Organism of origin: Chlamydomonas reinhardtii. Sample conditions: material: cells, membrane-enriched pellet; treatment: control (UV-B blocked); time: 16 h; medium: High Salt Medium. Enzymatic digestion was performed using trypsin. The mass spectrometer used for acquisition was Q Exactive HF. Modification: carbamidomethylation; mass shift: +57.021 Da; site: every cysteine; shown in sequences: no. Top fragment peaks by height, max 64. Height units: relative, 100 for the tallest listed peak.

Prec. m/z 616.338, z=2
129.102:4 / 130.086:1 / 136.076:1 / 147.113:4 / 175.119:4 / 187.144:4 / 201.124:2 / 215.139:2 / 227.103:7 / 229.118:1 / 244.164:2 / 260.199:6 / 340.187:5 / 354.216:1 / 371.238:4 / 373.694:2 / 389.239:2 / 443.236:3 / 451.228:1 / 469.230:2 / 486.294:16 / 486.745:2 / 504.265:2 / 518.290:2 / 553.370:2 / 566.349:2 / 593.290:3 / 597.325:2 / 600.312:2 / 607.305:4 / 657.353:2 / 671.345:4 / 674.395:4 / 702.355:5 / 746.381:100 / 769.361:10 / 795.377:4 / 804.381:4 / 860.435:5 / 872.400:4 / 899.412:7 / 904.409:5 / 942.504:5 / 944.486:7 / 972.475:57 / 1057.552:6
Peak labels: y1 +K 147.11, y2 +I 260.20, y3 +E 389.24, y4 +P 486.29, b2 +TI 215.14, b3 +R 371.24, b6 +YPD 746.38, b6²⁺ 373.69, b8 +PE 972.48, b8²⁺ 486.75, y1-H2O 129.10, y1-NH3 130.09, b3-NH3 354.22, a2 187.14, a8 944.49, int(PE) 227.10, int(PEI) 340.19, imm Y 136.08
Sequence: TIRYPDPEIK
Chance of being right: 99%
Modified residues: none
Explained intensity: 70%
Organism: Chlamydomonas reinhardtii
Measured neutral mass: 1230.661 Da
Residues whose order the peaks leave open: T1-I2, Y4-D6